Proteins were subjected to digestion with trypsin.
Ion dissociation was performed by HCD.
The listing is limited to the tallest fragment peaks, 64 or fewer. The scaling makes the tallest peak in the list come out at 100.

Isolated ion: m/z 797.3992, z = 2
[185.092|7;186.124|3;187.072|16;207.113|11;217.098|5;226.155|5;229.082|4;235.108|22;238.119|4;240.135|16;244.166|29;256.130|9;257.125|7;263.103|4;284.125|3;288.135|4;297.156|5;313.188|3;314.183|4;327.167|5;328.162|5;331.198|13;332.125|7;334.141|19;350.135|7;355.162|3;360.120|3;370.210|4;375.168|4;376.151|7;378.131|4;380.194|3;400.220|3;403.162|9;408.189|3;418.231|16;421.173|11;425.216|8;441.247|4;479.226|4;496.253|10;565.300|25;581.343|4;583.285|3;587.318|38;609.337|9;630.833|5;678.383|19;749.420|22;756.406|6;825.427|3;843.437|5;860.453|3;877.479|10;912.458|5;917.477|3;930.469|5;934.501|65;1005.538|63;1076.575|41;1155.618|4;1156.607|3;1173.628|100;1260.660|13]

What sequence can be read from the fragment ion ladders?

The precursor has m/z 797.3992 and charge 2+, which gives a neutral mass of 1592.784 Da.

y series (read from the C-terminus; start 19.018, water plus a proton):
y2 244.166: +225.148 = perhaps K + P (order unknown)
y3 331.198: +87.032 = S
y4 418.231: +87.033 = S
y5 565.300: +147.069 = F
y6 678.383: +113.083 = L/I
y7 749.420: +71.037 = A
y8 877.479: +128.059 = Q
y9 934.501: +57.022 = G
y10 1005.538: +71.037 = A
y11 1076.575: +71.037 = A
y12 1173.628: +97.053 = P
y13 1260.660: +87.032 = S
Step from the last y ion to MH+: 333.13 = perhaps F + W, or M(+15.99) + W (order unknown)

b fragments, read from the N-terminus, starting with one proton (1.007):
b? 187.072: +186.065 = perhaps W, or A + D, or E + G (order unknown)
b? 334.141: +147.069 = F
b? 421.173: +87.032 = S

Combined: <186.065>FSPAAGQALFSS<225.148>. These steps give only the mass of each gap. L stands for leucine or isoleucine, which have the same mass.

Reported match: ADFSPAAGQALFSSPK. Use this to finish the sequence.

- AD: calculated 186.064, observed 186.065
- PK: calculated 225.148, observed 225.148
Calculated mass 1592.783 Da; observed 1592.784 Da.

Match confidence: very strong, 99%
Fragment annotation:
244.166 → y2
331.198 → y3
418.231 → y4
565.300 → y5
678.383 → y6
749.420 → y7
877.479 → y8
934.501 → y9
1005.538 → y10
1076.575 → y11
1173.628 → y12
587.318 → y12++
1260.660 → y13
630.833 → y13++
187.072 → b2
334.141 → b3
421.173 → b4
226.155 → y2-H2O
313.188 → y3-H2O
400.220 → y4-H2O
860.453 → y8-NH3
917.477 → y9-NH3
1155.618 → y12-H2O
1156.607 → y12-NH3
403.162 → b4-H2O
185.092 → SP internal
207.113 → FS-CO internal
217.098 → FS-H2O internal
235.108 → FS internal
238.119 → SPA-H2O internal
240.135 → PAA internal
256.130 → SPA internal
257.125 → AGQ internal
263.103 → DF internal
297.156 → PAAG internal
327.167 → SPAA internal
328.162 → AAGQ internal
332.125 → DFS-H2O internal
350.135 → DFS internal
370.210 → GQAL internal
425.216 → PAAGQ internal
496.253 → PAAGQA internal